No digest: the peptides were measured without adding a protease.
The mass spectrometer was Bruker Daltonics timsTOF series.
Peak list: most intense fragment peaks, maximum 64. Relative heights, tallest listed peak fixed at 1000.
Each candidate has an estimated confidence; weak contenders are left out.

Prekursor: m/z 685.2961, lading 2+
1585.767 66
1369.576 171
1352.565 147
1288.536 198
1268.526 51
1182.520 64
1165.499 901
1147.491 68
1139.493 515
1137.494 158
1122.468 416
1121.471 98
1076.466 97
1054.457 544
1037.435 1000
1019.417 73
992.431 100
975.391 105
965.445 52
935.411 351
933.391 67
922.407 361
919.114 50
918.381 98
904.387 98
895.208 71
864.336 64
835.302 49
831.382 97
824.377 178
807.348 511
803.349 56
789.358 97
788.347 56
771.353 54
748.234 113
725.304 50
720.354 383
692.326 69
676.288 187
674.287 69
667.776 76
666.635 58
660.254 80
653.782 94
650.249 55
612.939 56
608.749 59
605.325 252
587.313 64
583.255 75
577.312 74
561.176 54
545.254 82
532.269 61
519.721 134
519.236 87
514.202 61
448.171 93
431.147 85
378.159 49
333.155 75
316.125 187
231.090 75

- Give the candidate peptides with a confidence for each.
  TEFKVDSDDQW
Certainty: very strong

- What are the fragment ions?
  1037.44	b9
1165.50	b10
1139.49	y9
1122.47	y9-NH3
720.35	b6
922.41	b8
605.33	b5
316.13	y2-NH3
676.29	precursor-H2O^2
1369.58	precursor
1137.49	a10
748.23	y6-NH3
975.39	y8-NH3
992.43	y8
904.39	b8-H2O
1121.47	y9-H2O
789.36	b7-H2O
448.17	y3
519.24	b9^2
431.15	y3-NH3
583.26	b10^2
333.16	y2
231.09	b2
1019.42	b9-H2O
1147.49	b10-H2O
587.31	b5-H2O
864.34	y7
650.25	y5
1268.53	y10
378.16	b3

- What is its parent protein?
  Basigin (BSG, P35613), residues 188 to 198.

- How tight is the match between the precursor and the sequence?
  m/z (calc) = 685.2990; error = -4.2 ppm.

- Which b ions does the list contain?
  b2, b3, b5, b6, b8, b9 and b10.

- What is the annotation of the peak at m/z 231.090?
  The ion b2 accounts for m/z 231.090: the first 2 residues (TE), charge 1+.